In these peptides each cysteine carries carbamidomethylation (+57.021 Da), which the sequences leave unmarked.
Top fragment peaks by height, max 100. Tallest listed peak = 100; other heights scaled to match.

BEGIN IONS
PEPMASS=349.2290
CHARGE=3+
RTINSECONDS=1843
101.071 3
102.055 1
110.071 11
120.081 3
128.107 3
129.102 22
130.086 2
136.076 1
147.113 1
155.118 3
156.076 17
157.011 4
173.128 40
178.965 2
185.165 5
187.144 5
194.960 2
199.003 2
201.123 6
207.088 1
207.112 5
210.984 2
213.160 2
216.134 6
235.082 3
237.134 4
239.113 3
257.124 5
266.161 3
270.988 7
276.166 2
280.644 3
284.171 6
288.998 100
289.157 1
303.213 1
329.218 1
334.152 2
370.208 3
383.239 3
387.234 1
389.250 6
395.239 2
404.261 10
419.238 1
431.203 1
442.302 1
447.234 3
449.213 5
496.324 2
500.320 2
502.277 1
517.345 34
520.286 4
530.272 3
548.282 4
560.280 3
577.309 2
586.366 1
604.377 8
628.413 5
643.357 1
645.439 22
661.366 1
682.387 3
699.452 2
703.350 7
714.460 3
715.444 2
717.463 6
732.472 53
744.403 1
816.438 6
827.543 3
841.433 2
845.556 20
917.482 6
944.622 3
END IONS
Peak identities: 147.113 = y1; 303.213 = y2; 404.261 = y3; 517.345 = y4; 645.439 = y5; 732.472 = y6; 845.556 = y7; 944.622 = y8; 201.123 = b2; 129.102 = y1-H2O; 130.086 = y1-NH3; 387.234 = y3-NH3; 500.320 = y4-NH3; 628.413 = y5-NH3; 714.460 = y6-H2O; 715.444 = y6-NH3; 827.543 = y7-H2O; 173.128 = a2; 329.218 = int. LSK; 442.302 = int. LSKL
Potential peptides:
- TVLSKLTRK (confidence 0.99)
Elemental formula: C46H88N14O13
Bond coverage: 8 of 8
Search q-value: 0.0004
Protein match: Mid1-interacting protein 1 (MID1IP1, Q9NPA3)
Protein's organism: Homo sapiens
Precursor neutral mass: 1044.665 Da
Order not fixed by the main ion series: none

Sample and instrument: Sampled organism(s): Homo sapiens. A protease was not used on the sample before the peptides were measured. Instrument of acquisition: Orbitrap Fusion Lumos.